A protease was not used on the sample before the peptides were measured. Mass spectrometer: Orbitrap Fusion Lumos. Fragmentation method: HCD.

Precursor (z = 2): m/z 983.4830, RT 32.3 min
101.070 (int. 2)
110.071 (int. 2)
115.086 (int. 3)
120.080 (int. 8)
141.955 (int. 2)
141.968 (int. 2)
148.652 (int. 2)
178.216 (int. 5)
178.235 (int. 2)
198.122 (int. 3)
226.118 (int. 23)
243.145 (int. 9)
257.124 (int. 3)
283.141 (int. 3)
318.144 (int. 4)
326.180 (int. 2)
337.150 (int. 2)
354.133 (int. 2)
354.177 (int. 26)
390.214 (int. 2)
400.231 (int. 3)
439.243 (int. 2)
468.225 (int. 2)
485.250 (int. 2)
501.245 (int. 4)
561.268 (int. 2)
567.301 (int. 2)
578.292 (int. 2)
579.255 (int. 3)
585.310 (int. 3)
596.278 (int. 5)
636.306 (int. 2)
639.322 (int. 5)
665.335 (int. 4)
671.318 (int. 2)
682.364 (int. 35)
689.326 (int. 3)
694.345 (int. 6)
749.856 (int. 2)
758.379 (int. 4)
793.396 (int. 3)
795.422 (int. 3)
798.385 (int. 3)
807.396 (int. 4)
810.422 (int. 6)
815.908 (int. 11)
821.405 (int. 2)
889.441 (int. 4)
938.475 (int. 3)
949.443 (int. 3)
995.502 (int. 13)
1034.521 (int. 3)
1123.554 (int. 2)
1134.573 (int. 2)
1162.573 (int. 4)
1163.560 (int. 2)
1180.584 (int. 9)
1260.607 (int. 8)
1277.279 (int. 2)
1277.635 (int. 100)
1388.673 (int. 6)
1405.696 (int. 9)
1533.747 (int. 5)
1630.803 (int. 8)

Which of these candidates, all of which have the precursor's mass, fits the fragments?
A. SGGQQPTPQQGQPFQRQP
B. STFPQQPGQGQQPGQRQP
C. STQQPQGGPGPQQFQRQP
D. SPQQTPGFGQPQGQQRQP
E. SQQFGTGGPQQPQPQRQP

STFPQQPGQGQQPGQRQP, option B. The b and y ions that match come to 1 for A, 17 for B, 3 for C, 4 for D and 1 for E.

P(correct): 0.99
Ions assigned: {"400.231": "y3", "585.310": "y5", "682.364": "y6", "810.422": "y7", "938.475": "y8", "995.502": "y9", "1123.554": "y10", "1180.584": "y11", "1277.635": "y12", "639.322": "y12++", "1405.696": "y13", "1533.747": "y14", "1630.803": "y15", "815.908": "y15++", "889.441": "y16++", "561.268": "b5", "689.326": "b6", "226.118": "y2-H2O", "665.335": "y6-NH3", "793.396": "y7-NH3", "1163.560": "y11-NH3", "1260.607": "y12-NH3", "1388.673": "y13-NH3", "807.396": "y15-NH3++", "318.144": "b3-H2O", "671.318": "b6-H2O", "257.124": "internal QQ", "283.141": "internal QPG", "354.177": "internal PQQ", "439.243": "internal PGQR", "501.245": "internal FPQQ", "567.301": "internal PGQRQ", "596.278": "internal PGQGQQ", "101.070": "Q immonium", "120.080": "F immonium"}